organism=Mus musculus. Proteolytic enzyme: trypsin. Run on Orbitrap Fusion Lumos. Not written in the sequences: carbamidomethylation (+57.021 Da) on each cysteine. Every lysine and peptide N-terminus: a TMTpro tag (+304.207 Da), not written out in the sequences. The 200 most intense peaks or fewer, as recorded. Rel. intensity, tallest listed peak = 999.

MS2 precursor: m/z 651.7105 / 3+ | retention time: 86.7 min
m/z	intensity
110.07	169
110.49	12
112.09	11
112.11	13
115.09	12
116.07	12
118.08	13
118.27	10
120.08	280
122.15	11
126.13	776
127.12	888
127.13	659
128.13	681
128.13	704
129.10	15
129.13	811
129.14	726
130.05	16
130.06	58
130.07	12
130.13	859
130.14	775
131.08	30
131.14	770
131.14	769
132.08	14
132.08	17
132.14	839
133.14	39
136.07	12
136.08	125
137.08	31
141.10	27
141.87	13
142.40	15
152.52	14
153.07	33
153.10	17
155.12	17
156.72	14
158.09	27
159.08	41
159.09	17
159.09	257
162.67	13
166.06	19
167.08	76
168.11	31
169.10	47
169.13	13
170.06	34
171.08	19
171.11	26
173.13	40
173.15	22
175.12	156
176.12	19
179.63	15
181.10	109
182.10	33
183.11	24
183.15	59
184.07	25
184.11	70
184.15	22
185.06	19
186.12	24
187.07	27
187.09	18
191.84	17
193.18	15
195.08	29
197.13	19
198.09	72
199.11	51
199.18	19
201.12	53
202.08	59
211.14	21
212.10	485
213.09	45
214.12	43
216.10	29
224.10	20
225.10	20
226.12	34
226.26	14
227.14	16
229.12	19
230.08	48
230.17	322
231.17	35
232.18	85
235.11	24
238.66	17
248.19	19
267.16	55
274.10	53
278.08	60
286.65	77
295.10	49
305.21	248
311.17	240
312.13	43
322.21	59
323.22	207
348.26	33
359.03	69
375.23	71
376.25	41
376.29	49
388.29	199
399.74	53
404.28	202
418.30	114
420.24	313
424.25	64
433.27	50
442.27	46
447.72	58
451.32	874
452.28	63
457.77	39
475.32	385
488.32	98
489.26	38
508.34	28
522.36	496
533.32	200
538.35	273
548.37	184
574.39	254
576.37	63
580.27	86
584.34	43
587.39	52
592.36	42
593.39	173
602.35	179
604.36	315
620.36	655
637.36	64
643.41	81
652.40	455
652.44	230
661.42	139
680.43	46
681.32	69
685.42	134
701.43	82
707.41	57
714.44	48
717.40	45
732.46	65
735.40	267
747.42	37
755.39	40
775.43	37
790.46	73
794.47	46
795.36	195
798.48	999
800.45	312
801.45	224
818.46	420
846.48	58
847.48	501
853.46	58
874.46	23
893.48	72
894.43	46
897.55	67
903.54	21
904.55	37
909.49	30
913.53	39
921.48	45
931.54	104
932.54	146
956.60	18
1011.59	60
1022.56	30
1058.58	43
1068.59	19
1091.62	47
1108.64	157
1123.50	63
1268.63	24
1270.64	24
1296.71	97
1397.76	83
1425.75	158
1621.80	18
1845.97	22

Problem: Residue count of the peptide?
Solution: Peptide length = 13 residues.

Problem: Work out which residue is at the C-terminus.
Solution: K = lysine.

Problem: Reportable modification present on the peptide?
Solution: No, there is none to report.

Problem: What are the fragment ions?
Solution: 451.32 (y1), 522.36 (y2), 593.39 (y3), 680.43 (y4), 794.47 (y5), 909.49 (y6), 420.24 (b1), 533.32 (b2), 620.36 (b3), 818.46 (b5), 931.54 (b6), 576.37 (y3-NH3), 602.35 (b3-H2O), 800.45 (b5-H2O), 913.53 (b6-H2O), 592.36 (a3), 790.46 (a5), 903.54 (a6), 305.21 (whole tag), 126.13 (tag reporter), 127.12 (tag reporter), 127.13 (tag reporter), 128.13 (tag reporter), 128.13 (tag reporter), 129.13 (tag reporter), 129.14 (tag reporter), 130.13 (tag reporter), 130.14 (tag reporter), 131.14 (tag reporter), 131.14 (tag reporter), 132.14 (tag reporter), 133.14 (tag reporter), 801.45 (b5-H2O M+1)

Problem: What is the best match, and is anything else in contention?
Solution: {"DLSPTLLDNSAAK": "99%"}
Probable second peptide in the scan: VAVSADPNVPNVIVTR [z=3] - 175.12 (y1), 375.23 (y3), 475.32 (b2), 488.32 (y4), 574.39 (b3), 587.39 (y5), 661.42 (b4), 701.43 (y6), 732.46 (b5), 798.48 (y7), 847.48 (b6), 897.55 (y8), 1011.59 (y9), 1058.58 (b8), 1108.64 (y10)